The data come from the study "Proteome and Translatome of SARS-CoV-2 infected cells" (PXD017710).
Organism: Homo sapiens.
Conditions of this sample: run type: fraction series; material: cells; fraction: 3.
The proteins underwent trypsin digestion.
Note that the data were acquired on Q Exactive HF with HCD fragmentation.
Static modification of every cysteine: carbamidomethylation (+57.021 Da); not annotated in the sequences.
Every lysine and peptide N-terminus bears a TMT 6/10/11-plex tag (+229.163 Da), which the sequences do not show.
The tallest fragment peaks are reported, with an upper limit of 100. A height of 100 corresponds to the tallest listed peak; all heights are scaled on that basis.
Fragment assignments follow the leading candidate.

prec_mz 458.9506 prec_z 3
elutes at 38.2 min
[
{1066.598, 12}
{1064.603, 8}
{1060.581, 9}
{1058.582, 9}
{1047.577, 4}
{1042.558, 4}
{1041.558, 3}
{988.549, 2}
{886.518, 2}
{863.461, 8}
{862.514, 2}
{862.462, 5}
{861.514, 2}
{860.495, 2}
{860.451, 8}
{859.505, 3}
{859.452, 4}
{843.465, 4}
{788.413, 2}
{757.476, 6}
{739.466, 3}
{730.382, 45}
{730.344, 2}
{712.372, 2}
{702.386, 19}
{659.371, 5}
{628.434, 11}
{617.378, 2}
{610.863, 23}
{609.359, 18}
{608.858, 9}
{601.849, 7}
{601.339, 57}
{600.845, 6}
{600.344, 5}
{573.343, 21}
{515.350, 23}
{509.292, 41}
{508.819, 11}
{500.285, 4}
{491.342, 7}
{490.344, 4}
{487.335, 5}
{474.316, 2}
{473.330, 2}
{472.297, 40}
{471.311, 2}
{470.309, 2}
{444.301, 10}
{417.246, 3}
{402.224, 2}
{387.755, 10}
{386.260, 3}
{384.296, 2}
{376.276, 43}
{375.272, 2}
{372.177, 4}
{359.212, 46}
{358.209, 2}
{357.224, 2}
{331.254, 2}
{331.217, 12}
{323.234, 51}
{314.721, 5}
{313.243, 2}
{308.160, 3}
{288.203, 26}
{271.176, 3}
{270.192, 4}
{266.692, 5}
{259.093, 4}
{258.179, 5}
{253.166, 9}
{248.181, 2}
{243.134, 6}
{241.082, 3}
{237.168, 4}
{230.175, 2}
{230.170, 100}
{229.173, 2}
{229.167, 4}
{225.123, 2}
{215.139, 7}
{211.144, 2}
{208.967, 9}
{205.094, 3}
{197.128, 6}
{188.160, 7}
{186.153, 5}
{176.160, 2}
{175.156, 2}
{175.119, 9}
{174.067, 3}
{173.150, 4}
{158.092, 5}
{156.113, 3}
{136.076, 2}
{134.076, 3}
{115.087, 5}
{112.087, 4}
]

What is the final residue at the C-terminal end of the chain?
It is lysine (K).

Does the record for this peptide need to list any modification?
Modifications to report: none.

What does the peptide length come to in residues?
7 residues.

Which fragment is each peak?
y(1) 376.276, y(2)(2+) 266.692, y(3)(2+) 323.234, y(4)(2+) 387.755, y(6)(2+) 508.819, b(1) 359.212, b(2) 472.297, b(3) 601.339, b(4) 730.382, b(5) 843.465, b(6)(2+) 500.285, y(2)-NH3 515.350, y(2)-NH3(2+) 258.179, y(3)-NH3 628.434, y(3)-NH3(2+) 314.721, y(4)-NH3 757.476, y(5)-NH3 886.518, b(4)-H2O 712.372, a(1) 331.217, a(2) 444.301, a(3) 573.343, a(4) 702.386, int LE-CO 215.139, int LE-H2O 225.123, int EE-H2O 241.082, int LE 243.134, int EE 259.093, int LR 270.192, int LEE 372.177, immonium R-NH3 112.087, cleaved tag 230.170

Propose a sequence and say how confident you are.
{"ELEELRK": "fairly high", "ELEEIRK": "very low"}
I/L variants: identical fragment masses.

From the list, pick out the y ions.
y1, y2, y3, y4 and y6.

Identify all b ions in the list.
b1, b2, b3, b4, b5 and b6.

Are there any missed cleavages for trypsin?
Yes: after R6 (1 in all).